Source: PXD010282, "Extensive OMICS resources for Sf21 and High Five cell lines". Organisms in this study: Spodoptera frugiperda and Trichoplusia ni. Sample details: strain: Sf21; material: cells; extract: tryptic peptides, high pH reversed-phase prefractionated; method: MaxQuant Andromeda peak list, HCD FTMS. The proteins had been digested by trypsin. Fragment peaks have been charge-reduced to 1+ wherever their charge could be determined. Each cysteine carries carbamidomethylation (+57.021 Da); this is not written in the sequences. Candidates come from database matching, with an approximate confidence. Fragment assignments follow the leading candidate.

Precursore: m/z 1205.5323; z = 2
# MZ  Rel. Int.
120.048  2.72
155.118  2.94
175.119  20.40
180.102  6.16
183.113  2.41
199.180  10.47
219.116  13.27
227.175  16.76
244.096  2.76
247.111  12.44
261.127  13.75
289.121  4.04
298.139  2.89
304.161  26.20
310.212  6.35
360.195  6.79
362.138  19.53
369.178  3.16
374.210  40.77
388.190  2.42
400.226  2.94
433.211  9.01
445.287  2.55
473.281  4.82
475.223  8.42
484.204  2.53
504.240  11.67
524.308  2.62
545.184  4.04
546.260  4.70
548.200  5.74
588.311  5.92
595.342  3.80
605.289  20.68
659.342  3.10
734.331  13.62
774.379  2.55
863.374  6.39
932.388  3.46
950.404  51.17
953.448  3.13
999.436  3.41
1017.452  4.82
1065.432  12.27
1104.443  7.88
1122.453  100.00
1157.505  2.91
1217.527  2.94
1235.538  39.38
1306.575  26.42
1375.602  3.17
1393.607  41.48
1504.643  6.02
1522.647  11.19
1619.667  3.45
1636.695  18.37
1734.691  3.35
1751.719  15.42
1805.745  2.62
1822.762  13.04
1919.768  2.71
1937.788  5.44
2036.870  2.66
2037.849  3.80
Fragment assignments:
175.12  y1
199.18  a2
219.12  internal M[+15.9949]V-CO
227.18  b2
247.11  internal M[+15.9949]V
261.13  internal LM[+15.9949]
304.16  y2
310.21  b3-CH4SO
360.20  internal LM[+15.9949]V
362.14  internal M[+15.9949]VD
374.21  b3
445.29  a4
473.28  b4
475.22  internal LM[+15.9949]VD
504.24  y4
524.31  b5-CH4SO
588.31  b5
595.34  b6-CH4SO
605.29  y5
659.34  b6
734.33  y6
863.37  y7
932.39  y8-H2O
950.40  y8
999.44  b9-H2O
1017.45  b9
1065.43  y9
1104.44  y10-H2O
1122.45  y10
1157.51  b11-H2O
1217.53  y11-H2O
1235.54  y11
1306.58  y12
1375.60  y13-H2O
1393.61  y13
1504.64  y14-H2O
1522.65  y14
1619.67  y15-NH3
1636.70  y15
1734.69  y16-NH3
1751.72  y16
1822.76  y17
1919.77  y18-H2O
1937.79  y18
Suggested sequence: ILM[+15.9949]VDADNESAIGDSEETAEER, almost certain
Formula: C96H156N26O44S | Mass error: +0.5 ppm | Explained intensity: 90% | Backbone bonds with an ion: 19 of 21 | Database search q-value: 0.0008 | Stretches of unproven order: A19-E20